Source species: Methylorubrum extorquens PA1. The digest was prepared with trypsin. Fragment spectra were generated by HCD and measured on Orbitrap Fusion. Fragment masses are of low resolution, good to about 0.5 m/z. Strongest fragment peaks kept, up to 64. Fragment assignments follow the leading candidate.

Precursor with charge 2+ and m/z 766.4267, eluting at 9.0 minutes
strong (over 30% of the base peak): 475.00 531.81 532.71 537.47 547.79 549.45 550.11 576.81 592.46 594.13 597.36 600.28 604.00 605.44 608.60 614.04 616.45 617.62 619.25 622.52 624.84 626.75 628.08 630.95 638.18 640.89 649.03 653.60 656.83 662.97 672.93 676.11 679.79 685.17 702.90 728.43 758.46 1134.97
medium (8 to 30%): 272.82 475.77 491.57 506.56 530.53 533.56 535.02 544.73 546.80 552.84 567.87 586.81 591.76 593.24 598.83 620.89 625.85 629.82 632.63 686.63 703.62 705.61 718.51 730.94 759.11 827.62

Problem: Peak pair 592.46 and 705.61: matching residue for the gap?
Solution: The residue matching the gap of 113.15 is leucine or isoleucine (L/I), residue mass 113.08.

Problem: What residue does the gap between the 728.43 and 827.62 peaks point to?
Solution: Peak-to-peak difference 99.19; matches valine (V), residue mass 99.07.

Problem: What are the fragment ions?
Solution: {"617.62": "y11^2", "592.46": "b6", "1134.97": "y10", "728.43": "y6", "730.94": "y13^2", "827.62": "y7", "705.61": "b7", "530.53": "y9-H2O^2", "567.87": "y10^2"}

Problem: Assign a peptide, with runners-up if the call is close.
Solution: AVQVGHLVSHSNRK 99%